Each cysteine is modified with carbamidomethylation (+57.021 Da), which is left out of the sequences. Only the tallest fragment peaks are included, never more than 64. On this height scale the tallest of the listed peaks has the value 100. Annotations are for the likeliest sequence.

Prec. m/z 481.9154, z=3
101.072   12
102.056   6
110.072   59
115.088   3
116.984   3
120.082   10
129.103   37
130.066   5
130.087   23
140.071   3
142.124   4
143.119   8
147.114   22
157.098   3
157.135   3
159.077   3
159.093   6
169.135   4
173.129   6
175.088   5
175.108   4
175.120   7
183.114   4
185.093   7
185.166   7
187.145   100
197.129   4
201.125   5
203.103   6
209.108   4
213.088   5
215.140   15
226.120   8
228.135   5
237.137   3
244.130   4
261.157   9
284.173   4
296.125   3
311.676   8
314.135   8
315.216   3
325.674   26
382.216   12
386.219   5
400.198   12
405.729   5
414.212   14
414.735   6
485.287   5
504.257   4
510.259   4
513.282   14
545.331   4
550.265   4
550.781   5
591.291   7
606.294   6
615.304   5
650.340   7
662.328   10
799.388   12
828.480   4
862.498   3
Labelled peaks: 102.056 immonium E, 110.072 immonium H, 129.103 y1-H2O, 130.087 y1-NH3, 147.114 y1, 159.077 internal AS, 159.093 immonium W, 173.129 internal TV-CO, 175.108 internal TT-CO, 183.114 internal TV-H2O, 185.093 internal TT-H2O, 187.145 a2, 197.129 b2-H2O, 201.125 internal TV, 203.103 internal TT, 215.140 b2, 237.137 internal VH, 244.130 y2-NH3, 261.157 y2, 400.198 y7++, 504.257 y4, 550.781 y10++, 591.291 y5, 606.294 y11-H2O++, 615.304 y11++, 662.328 y6, 799.388 y7
Possible identities: {"TLETTVHASGWNK": "99%"}
Mods: none
Elemental formula: C63H98N18O21
Calculated mass: 1442.7154 Da
Precursor mass error: +6.2 ppm
Explained intensity: 61%
Bonds covered: 8 of 12
Protein's organism: Homo sapiens
Neutral mass: 1442.724 Da
Residues whose order the peaks leave open: T1-L2, T4-V6, G10-W11

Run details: Sample species: Homo sapiens. Recorded for this sample: method: Q Exactive, LC-MS/MS. Fragmentation was done with HCD.